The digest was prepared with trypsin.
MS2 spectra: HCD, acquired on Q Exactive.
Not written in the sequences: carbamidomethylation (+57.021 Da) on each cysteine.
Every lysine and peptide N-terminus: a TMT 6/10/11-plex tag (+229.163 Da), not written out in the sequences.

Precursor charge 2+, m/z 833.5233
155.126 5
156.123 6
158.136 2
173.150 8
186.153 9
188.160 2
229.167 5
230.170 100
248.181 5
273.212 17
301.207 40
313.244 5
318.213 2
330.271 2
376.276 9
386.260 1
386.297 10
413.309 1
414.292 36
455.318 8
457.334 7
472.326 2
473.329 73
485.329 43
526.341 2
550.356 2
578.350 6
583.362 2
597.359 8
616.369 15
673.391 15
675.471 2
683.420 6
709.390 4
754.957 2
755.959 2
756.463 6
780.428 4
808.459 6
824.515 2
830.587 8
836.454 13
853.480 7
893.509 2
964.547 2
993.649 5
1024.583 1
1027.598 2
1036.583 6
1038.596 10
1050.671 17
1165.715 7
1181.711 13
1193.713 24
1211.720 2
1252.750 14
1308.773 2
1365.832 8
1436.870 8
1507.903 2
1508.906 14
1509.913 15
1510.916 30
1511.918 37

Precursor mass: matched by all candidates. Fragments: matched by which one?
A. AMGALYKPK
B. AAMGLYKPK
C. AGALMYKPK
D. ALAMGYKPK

D, peptide ALAMGYKPK. Matched b and y ions by option: 11 for A, 11 for B, 11 for C and 17 for D.

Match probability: 99%
Labelled peaks: {"376.276": "y1", "473.329": "y2", "830.587": "y3", "993.649": "y4", "1050.671": "y5", "1181.711": "y6", "1252.750": "y7", "1365.832": "y8", "683.420": "y8^2", "301.207": "b1", "414.292": "b2", "485.329": "b3", "616.369": "b4", "673.391": "b5", "836.454": "b6", "1193.713": "b7", "597.359": "b7^2", "455.318": "y2-H2O", "273.212": "a1", "386.297": "a2", "457.334": "a3", "808.459": "a6", "1165.715": "a7", "824.515": "parent-H2O^2", "578.350": "int(GYK)", "709.390": "int(MGYK)", "230.170": "tag ion"}